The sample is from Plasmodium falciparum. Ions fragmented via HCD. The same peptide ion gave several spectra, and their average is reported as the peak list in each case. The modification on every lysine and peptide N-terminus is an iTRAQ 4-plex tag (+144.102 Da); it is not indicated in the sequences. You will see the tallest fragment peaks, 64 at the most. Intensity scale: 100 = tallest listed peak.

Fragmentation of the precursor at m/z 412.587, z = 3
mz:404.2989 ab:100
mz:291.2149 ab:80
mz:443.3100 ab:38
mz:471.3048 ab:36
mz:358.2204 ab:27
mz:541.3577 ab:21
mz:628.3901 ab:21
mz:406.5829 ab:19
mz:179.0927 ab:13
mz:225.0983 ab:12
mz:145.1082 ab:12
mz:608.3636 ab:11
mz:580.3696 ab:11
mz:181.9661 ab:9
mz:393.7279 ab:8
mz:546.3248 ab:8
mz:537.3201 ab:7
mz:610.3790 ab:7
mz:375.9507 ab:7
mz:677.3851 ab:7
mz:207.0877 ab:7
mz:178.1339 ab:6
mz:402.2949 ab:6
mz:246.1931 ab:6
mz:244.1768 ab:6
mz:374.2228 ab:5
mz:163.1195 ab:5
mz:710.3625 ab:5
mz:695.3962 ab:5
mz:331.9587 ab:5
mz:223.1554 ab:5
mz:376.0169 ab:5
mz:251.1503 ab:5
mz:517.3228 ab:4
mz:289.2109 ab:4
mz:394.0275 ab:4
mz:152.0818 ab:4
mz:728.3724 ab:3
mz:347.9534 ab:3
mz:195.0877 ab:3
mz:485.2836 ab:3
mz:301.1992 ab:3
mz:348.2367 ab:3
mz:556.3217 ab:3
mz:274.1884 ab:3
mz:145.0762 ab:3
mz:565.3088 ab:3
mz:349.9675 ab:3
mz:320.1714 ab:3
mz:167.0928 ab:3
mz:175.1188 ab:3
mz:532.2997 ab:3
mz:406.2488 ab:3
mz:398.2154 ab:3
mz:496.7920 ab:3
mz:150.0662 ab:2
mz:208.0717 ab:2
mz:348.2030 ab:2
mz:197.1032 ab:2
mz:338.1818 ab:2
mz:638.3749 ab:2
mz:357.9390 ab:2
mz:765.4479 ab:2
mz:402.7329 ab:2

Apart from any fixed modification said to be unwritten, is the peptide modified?
No, nothing to report.

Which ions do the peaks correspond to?
291.21 y1
404.30 y2
541.36 y3
628.39 y4
765.45 y5
496.79 y7²⁺
244.18 b1
358.22 b2
471.30 b3
608.36 b4
695.40 b5
348.20 b5²⁺
274.19 y1-NH3
610.38 y4-H2O
374.22 y5-H2O²⁺
677.39 b5-H2O
443.31 a3
580.37 a4
406.58 parent-H2O³⁺
197.10 int. HS-CO
207.09 int. HS-H2O
223.16 int. IH-CO
225.10 int. HS
251.15 int. IH
320.17 int. IHS-H2O
338.18 int. IHS
145.11 tag ion

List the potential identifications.
VNIHSHIK
Match confidence: almost certain, 99%

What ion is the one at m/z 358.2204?
m/z 358.2204 is assigned as b2, that is, the first 2 residues (VN), charge 1+.

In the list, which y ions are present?
y1, y2, y3, y4, y5 and y7.

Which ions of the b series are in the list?
b1, b2, b3, b4 and b5.